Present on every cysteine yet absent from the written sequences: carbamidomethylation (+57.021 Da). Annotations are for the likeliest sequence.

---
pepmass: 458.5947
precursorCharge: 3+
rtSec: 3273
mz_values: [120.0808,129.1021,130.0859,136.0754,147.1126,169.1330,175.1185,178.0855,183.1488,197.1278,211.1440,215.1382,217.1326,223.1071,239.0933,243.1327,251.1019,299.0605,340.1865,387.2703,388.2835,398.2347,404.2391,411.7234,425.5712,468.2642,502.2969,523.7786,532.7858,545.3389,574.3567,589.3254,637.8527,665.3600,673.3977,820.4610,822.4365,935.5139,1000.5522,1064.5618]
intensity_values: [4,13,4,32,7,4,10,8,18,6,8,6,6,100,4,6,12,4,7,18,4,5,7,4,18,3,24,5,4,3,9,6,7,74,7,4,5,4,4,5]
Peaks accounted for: 147.11 y1+, 574.36 y5+, 822.44 y7+, 411.72 y7++, 935.51 y8+, 468.26 y8++, 1064.56 y9+, 532.79 y9++, 589.33 y10++, 637.85 y11++, 425.57 y11+++, 197.13 b2+, 129.10 y1-H2O+, 130.09 y1-NH3+, 523.78 y9-H2O++, 169.13 a2+
Putative peptide: VPIEITM[+15.9949]GELKK
Confidence: 99%
Modifications: oxidation on M7; Calculated mass: 1372.7636 Da; Precursor mass error: -1.0 ppm; Precursor neutral mass: 1372.762 Da

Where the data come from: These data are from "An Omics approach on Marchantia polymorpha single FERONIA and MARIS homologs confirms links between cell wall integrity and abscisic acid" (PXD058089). Species sampled: Marchantia polymorpha. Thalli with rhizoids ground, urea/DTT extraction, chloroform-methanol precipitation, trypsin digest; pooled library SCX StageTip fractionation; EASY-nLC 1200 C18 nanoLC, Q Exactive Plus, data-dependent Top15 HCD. Sample conditions: run type: fraction series; material: thallus with rhizoids; pooled conditions: Tak-1, Tak-2, Mpfer-1, Mpmri-1; extract: strong cation exchange fractionation; fraction: SCX fraction 7. Enzyme used for proteolysis: trypsin. Spectra were acquired by HCD fragmentation; the instrument was Q Exactive Plus.